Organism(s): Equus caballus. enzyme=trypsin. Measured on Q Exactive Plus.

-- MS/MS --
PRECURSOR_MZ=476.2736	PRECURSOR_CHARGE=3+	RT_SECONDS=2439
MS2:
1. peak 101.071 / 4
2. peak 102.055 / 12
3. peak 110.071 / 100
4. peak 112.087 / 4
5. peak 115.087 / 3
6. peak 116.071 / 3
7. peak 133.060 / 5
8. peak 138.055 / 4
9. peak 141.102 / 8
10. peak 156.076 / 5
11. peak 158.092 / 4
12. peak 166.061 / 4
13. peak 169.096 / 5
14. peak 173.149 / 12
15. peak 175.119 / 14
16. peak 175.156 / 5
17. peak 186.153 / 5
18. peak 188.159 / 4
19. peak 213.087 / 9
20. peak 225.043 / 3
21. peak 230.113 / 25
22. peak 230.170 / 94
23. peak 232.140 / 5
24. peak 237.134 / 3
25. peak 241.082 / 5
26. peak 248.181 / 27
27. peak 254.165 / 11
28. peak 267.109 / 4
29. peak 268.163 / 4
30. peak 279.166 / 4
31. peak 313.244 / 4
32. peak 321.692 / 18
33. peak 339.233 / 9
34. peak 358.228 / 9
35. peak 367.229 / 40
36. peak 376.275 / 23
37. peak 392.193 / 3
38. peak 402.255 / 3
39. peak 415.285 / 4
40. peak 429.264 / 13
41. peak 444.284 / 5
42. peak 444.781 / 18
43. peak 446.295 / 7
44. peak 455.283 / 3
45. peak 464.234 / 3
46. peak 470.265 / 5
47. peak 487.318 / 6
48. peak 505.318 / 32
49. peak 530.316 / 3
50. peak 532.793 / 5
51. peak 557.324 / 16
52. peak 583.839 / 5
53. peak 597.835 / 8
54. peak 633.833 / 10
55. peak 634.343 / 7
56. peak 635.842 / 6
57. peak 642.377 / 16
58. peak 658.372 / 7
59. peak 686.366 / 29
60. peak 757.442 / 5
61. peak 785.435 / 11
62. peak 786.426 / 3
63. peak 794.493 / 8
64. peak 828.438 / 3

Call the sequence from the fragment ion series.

A precursor at m/z 476.2736 with charge 3+ means a neutral mass of 1425.799 Da.

The y ions, taken from the C-terminus, build up from water plus a proton (19.018):
y1 376.275: +357.257 = K(+229.16)
y2 505.318: +129.043 = E
y3 642.377: +137.059 = H
Subtract the last y ion from the whole peptide (MH+): 784.43 = a stretch that the mass alone does not identify

b series, N-terminal residue first, counted from a proton (1.007):
b1 358.228: +357.221 = Q with the terminal +229.16
b2 429.264: +71.036 = A
b3 557.324: +128.060 = Q
b4 686.366: +129.042 = E
b5 785.435: +99.069 = V
Delta (MH+ - H2O - last b): 623.36 = a stretch that the mass alone does not identify

Answer: the peptide is [TMT6plex]-QAQEVHEK[TMT6plex], with calculated mass 1425.798 Da.

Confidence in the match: 0.99
Fragment ions: 101.071 is immonium Q, 102.055 is immonium E, 110.071 is immonium H, 230.170 is cleaved tag, 321.692 is y(3)++, 358.228 is b(1), 376.275 is y(1), 429.264 is b(2), 470.265 is prec-H2O+++, 505.318 is y(2), 557.324 is b(3), 642.377 is y(3), 658.372 is a(4), 686.366 is b(4), 757.442 is a(5), 785.435 is b(5)